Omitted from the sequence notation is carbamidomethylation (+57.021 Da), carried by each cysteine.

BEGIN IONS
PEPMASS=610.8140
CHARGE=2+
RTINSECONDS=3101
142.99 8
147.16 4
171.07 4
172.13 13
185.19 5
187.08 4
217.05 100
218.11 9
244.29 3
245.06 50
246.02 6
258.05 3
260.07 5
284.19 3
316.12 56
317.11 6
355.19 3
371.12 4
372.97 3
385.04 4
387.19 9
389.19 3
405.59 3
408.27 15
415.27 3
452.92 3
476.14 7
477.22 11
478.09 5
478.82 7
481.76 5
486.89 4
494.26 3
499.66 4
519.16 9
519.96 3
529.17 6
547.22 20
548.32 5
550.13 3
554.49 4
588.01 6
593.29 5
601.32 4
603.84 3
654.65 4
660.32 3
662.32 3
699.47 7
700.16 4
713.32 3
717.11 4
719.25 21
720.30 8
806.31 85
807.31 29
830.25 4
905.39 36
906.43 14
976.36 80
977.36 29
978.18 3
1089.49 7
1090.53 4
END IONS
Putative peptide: MLAVSGDASEIK
Confidence: high, 99%
Modifications: none
Backbone bonds with an ion: 11 of 11
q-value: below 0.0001
Source protein: Antioxidant, AhpC/TSA family (HMPREF0389_00768, D6GPZ4)
Protein's organism: Filifactor alocis
Precursor neutral mass: 1219.613 Da
Order not fixed by the main ion series: none
What each peak is:
ion	m/z
y1 +K	147.16
y2 +I	260.07
y3 +E	389.19
y4 +S	476.14
y5 +A	547.22
y6 +D	662.32
y7 +G	719.25
y8 +S	806.31
y9 +V	905.39
y10 +A	976.36
y11 +L	1089.49
b2 +ML	245.06
b3 +A	316.12
b4 +V	415.27
y3-18	371.12
y5-18	529.17
a2	217.05
a4	387.19
y5+i	548.32
y7+i	720.30
y8+i	807.31
y9+i	906.43
y10+i	977.36
y11+i	1090.53

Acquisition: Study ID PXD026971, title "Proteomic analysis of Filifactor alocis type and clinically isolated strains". Taxon: Filifactor alocis. The sample: material: cells; medium: fastidious anaerobe agar; time: 3 days; extract: tryptic digest (PreOmics iST). Proteins were proteolysed with trypsin. Precursors were fragmented using HCD; instrument: Orbitrap Fusion. Fragments were measured at unit resolution, so match them within 0.5 m/z.